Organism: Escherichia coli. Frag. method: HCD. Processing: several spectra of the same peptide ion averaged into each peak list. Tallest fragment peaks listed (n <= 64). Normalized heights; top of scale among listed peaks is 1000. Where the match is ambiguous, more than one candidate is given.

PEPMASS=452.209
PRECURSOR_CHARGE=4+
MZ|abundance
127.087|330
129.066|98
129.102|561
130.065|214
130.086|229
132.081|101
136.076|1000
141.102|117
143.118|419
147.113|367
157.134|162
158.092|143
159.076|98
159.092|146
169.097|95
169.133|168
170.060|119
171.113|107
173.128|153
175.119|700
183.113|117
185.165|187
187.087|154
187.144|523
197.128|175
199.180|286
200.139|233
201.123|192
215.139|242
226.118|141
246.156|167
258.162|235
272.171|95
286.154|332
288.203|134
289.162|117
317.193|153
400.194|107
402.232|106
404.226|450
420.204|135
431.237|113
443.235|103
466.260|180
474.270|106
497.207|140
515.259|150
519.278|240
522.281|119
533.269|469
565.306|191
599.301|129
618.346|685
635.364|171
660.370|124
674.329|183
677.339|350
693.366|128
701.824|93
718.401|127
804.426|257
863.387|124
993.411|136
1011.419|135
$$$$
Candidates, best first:
  KGDHEPDMTYVESAAR | probable, 90%
Mods: none
Theoretical neutral mass: 1804.8050 Da
Protein's organism: Escherichia coli
Ion assignments: 136.076 (Imm-Y) | 158.092 (y1-NH3) | 169.097 (b2-NH3) | 175.119 (y1) | 246.156 (y2) | 317.193 (y3) | 404.226 (y4) | 515.259 (y5-H2O) | 533.269 (y5) | 993.411 (b9-H2O) | 1011.419 (b9)